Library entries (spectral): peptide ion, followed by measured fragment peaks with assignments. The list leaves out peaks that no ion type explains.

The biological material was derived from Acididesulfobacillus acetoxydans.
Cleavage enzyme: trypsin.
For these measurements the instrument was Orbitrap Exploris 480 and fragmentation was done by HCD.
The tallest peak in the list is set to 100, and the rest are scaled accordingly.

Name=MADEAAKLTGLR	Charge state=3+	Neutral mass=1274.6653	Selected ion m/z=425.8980
m/e	height	Ion
104.053	86.3	immonium M
159.078	7.9	int TG
175.091	32.8	a2
175.120	22.7	y1
187.073	10.7	int AD
200.140	7.3	int AK
203.087	11.1	b2
245.078	19.1	int DE
316.116	24.4	int ADE
345.226	11.8	y3
387.154	17.0	int ADEA
415.269	24.1	y8²⁺
446.276	41.8	y4
470.785	19.2	y9-H2O²⁺
479.786	22.1	y9²⁺
537.303	42.7	y10²⁺
559.361	57.5	y5
572.821	100.0	y11²⁺
687.458	33.6	y6
758.492	34.4	y7
829.527	18.5	y8
END
P(correct): 99%